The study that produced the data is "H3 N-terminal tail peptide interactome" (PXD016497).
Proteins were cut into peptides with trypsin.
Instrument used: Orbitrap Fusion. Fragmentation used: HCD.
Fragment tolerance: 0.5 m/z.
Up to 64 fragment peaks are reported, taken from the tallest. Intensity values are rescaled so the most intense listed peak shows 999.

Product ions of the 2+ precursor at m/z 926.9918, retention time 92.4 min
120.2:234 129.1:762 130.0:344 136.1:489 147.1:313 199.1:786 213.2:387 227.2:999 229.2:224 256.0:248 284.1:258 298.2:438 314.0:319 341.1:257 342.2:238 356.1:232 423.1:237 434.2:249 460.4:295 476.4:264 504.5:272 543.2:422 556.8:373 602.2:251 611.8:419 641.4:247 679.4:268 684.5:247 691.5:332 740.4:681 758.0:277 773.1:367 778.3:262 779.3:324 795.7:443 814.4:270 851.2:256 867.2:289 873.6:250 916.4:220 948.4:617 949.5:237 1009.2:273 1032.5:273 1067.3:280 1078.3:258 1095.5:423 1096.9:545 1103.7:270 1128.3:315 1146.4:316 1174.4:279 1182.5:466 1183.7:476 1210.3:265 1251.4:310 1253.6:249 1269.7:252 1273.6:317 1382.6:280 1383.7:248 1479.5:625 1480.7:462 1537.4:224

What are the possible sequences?
ILFPEASFGISITDSQK [0.99]

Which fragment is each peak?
[(120.2, "imm F"), (129.1, "y1-H2O"), (147.1, "y1"), (199.1, "a2"), (227.2, "b2"), (356.1, "b3-H2O"), (691.5, "y6"), (740.4, "y14++ or b7-H2O"), (778.3, "y7"), (948.4, "y9"), (949.5, "y9 iso1"), (1095.5, "y10"), (1182.5, "y11"), (1253.6, "y12"), (1382.6, "y13"), (1383.7, "y13 iso1"), (1479.5, "y14"), (1480.7, "y14 iso1")]